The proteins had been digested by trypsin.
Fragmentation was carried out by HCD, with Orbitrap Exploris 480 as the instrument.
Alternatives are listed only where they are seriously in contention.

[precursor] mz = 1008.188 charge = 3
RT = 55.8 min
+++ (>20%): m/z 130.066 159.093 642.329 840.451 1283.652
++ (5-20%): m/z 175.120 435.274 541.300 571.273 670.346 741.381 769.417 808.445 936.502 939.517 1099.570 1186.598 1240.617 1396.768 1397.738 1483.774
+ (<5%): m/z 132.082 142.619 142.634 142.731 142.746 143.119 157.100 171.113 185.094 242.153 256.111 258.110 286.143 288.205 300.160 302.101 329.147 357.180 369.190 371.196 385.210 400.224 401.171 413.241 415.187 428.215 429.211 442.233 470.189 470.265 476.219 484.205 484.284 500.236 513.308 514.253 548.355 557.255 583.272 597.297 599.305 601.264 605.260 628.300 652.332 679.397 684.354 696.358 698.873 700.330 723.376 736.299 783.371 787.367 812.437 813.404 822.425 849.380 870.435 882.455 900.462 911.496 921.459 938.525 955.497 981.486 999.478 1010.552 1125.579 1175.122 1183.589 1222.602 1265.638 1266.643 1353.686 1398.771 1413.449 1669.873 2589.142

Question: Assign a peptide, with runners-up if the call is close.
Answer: AVADALEAVVADDLWSLPSYQEMLFIR
Probability: 0.99
Lower-ranked matches: nothing close

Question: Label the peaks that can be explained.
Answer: y1 = 175.12; y2 = 288.21; y3 = 435.27; y4 = 548.36; y5 = 679.40; y6 = 808.45; y7 = 936.50; y8 = 1099.57; y9 = 1186.60; y10 = 1283.65; y10^2+ = 642.33; y11^2+ = 698.87; y12 = 1483.77; y13 = 1669.87; b2 = 171.11; b3 = 242.15; b4 = 357.18; b5 = 428.22; b6 = 541.30; b7 = 670.35; b8 = 741.38; b9 = 840.45; b10 = 939.52; b11 = 1010.55; b12 = 1125.58; b13 = 1240.62; b14 = 1353.69; y10-H2O = 1265.64; y10-NH3 = 1266.64; b7-H2O = 652.33; b8-H2O = 723.38; b9-H2O = 822.43; b13-H2O = 1222.60; a2 = 143.12; a5 = 400.22; a6 = 513.31; internal-PS-CO = 157.10; internal-PS = 185.09; internal-QE = 258.11; internal-VAD = 286.14; internal-ADD = 302.10; internal-ADAL = 371.20; internal-ALEA = 385.21; internal-VADD = 401.17; internal-LEAV = 413.24; internal-ADDL = 415.19; internal-PSYQ = 476.22; internal-PSYQE = 605.26; internal-PSYQEM = 736.30; imm W = 159.09

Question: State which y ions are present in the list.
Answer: y1, y2, y3, y4, y5, y6, y7, y8, y9, y10, y11, y12 and y13.